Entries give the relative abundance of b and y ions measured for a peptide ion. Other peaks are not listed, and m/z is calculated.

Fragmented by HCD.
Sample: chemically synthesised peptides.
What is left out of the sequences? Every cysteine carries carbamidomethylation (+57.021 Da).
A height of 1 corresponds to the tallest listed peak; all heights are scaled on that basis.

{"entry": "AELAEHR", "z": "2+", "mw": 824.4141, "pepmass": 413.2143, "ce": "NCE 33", "peak_list": [[175.119, 0.690, "y1"], [201.087, 0.620, "b2"], [256.632, 0.080, "y4(2+)"], [312.178, 0.670, "y2"], [313.174, 0.150, "y5(2+)"], [314.171, 0.080, "b3"], [441.220, 0.300, "y3"], [512.258, 1.000, "y4"], [625.342, 0.890, "y5"], [754.384, 0.100, "y6"]]}

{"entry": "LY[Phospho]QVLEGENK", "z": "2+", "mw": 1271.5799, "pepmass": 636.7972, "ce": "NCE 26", "peak_list": [[147.113, 0.070, "y1"], [261.156, 0.250, "y2"], [357.121, 0.900, "b2"], [390.198, 0.040, "y3"], [447.220, 0.610, "y4"], [485.180, 0.920, "b3"], [576.262, 0.750, "y5"], [580.255, 0.030, "y9(2+)"], [584.248, 0.680, "b4"], [689.346, 1.000, "y6"], [697.332, 0.240, "b5"], [788.415, 0.570, "y7"], [826.375, 0.150, "b6"], [883.396, 0.030, "b7"], [916.473, 0.610, "y8"], [1012.439, 0.050, "b8"], [1126.482, 0.020, "b9"], [1159.503, 0.280, "y9"]]}

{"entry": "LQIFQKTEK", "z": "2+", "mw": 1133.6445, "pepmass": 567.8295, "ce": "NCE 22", "peak_list": [[147.113, 0.110, "y1"], [242.150, 1.000, "b2"], [276.155, 0.040, "y2"], [355.234, 0.200, "b3"], [377.203, 0.080, "y3"], [447.258, 0.140, "y7(2+)"], [494.777, 0.020, "b8(2+)"], [505.298, 0.060, "y4"], [511.287, 0.310, "y8(2+)"], [630.361, 0.030, "b5"], [633.357, 0.110, "y5"], [758.456, 0.020, "b6"], [780.425, 0.480, "y6"], [859.504, 0.030, "b7"], [893.509, 0.910, "y7"], [988.546, 0.110, "b8"], [1021.568, 0.020, "y8"]]}

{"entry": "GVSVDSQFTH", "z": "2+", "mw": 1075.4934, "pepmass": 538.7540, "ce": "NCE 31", "peak_list": [[156.077, 0.320, "y1"], [157.097, 0.420, "b2"], [244.129, 0.250, "b3"], [257.124, 0.290, "y2"], [404.193, 0.150, "y3"], [619.283, 0.430, "y5"], [734.310, 1.000, "y6"], [833.379, 0.320, "y7"], [920.411, 0.620, "y8"], [921.431, 0.220, "b9"]]}

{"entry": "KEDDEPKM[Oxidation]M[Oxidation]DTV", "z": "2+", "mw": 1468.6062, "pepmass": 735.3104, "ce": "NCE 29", "peak_list": [[118.086, 0.010, "y1"], [219.134, 0.180, "y2"], [258.145, 0.140, "b2"], [334.161, 0.020, "y3"], [373.172, 0.370, "b3"], [481.196, 0.090, "y4"], [488.199, 0.700, "b4"], [495.216, 0.020, "b8(2+)"], [568.734, 0.190, "b9(2+)"], [617.241, 1.000, "b5"], [626.247, 0.840, "b10(2+)"], [628.232, 0.150, "y5"], [676.771, 0.610, "b11(2+)"], [714.294, 0.070, "b6"], [756.327, 0.060, "y6"], [842.389, 0.220, "b7"], [853.379, 0.670, "y7"], [982.422, 0.170, "y8"], [989.424, 0.040, "b8"], [1097.449, 0.090, "y9"], [1136.460, 0.010, "b9"], [1212.476, 0.110, "y10"], [1251.487, 0.020, "b10"], [1341.518, 0.030, "y11"]]}

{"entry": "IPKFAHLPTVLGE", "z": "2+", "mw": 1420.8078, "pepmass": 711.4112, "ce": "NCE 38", "peak_list": [[148.060, 0.510, "y1"], [205.082, 0.740, "y2"], [211.144, 0.200, "b2"], [318.166, 0.250, "y3"], [339.239, 0.120, "b3"], [347.705, 0.260, "b6(2+)"], [404.247, 0.190, "b7(2+)"], [417.234, 0.040, "y4"], [452.774, 0.090, "b8(2+)"], [486.307, 0.070, "b4"], [503.298, 0.260, "b9(2+)"], [552.832, 0.170, "b10(2+)"], [557.345, 0.080, "b5"], [615.335, 0.180, "y6"], [654.869, 0.030, "y12(2+)"], [694.404, 1.000, "b6"], [728.419, 0.030, "y7"], [807.488, 0.730, "b7"], [865.478, 0.020, "y8"], [904.540, 0.020, "b8"], [936.515, 0.020, "y9"], [1005.588, 0.090, "b9"], [1083.583, 0.020, "y10"], [1104.656, 0.230, "b10"], [1211.678, 0.040, "y11"], [1217.740, 0.020, "b11"], [1308.731, 0.030, "y12"]]}

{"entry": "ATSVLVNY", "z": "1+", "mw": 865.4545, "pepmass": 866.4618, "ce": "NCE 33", "peak_list": [[173.092, 0.194, "b2"], [182.081, 0.048, "y1"], [260.124, 0.145, "b3"], [296.124, 0.597, "y2"], [359.193, 1.000, "b4"], [395.193, 0.081, "y3"], [472.277, 0.645, "b5"], [508.277, 0.048, "y4"], [571.345, 0.161, "b6"]]}

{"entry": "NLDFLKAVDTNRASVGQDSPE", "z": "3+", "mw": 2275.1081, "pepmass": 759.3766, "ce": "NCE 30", "peak_list": [[228.134, 0.100, "b2"], [245.113, 1.000, "y2"], [332.145, 0.060, "y3"], [343.161, 0.070, "b3"], [490.230, 0.080, "b4"], [603.314, 0.050, "b5"], [632.252, 0.010, "y6"], [694.370, 0.010, "b12(2+)"], [729.889, 0.010, "b13(2+)"], [773.405, 0.030, "b14(2+)"], [802.446, 0.040, "b7"], [822.939, 0.040, "b15(2+)"], [851.450, 0.020, "b16(2+)"], [893.950, 0.020, "y17(2+)"], [901.514, 0.030, "b8"], [915.479, 0.040, "b17(2+)"], [972.992, 0.140, "b18(2+)"], [1016.508, 0.190, "b19(2+)"]]}

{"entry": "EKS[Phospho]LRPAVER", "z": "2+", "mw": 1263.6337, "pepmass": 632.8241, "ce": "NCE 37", "peak_list": [[175.119, 0.990, "y1"], [258.145, 0.230, "b2"], [364.214, 0.130, "y6(2+)"], [403.230, 0.040, "y3"], [420.756, 0.450, "y7(2+)"], [571.320, 1.000, "y5"], [840.505, 0.070, "y7"]]}

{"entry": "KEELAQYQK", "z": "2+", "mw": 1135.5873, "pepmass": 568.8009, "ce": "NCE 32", "peak_list": [[147.113, 0.391, "y1"], [258.145, 0.435, "b2"], [275.171, 0.188, "y2"], [387.187, 0.145, "b3"], [438.235, 0.464, "y3"], [500.271, 0.130, "b4"], [566.293, 0.261, "y4"], [571.309, 0.174, "b5"], [637.330, 0.522, "y5"], [699.367, 0.420, "b6"], [750.414, 0.377, "y6"], [862.430, 0.464, "b7"], [879.457, 0.928, "y7"], [990.489, 0.290, "b8"], [1008.500, 1.000, "y8"]]}

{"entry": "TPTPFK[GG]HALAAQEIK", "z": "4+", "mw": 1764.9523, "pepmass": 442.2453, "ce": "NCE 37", "peak_list": [[147.113, 1.000, "y1"], [199.108, 0.900, "b2"], [260.197, 0.590, "y2"], [300.155, 0.130, "b3"], [389.239, 0.210, "y3"], [397.208, 0.060, "b4"], [490.780, 0.060, "y9(2+)"], [517.298, 0.220, "y4"], [544.277, 0.050, "b5"], [554.301, 0.060, "b9(2+)"], [588.335, 0.220, "y5"], [659.372, 0.240, "y6"], [685.383, 0.060, "y11(2+)"], [772.456, 0.180, "y7"], [843.493, 0.130, "y8"], [980.552, 0.180, "y9"]]}

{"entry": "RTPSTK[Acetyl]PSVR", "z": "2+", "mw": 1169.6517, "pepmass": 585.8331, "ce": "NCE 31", "peak_list": [[175.119, 0.920, "y1"], [258.156, 0.130, "b2"], [357.201, 0.070, "b6(2+)"], [457.259, 0.230, "y8(2+)"], [458.272, 0.240, "y4"], [498.777, 0.110, "b9(2+)"], [713.394, 0.730, "b6"], [729.425, 0.090, "y6"], [816.457, 0.090, "y7"], [897.479, 0.260, "b8"], [913.510, 1.000, "y8"], [996.547, 0.510, "b9"], [1014.558, 0.810, "y9"]]}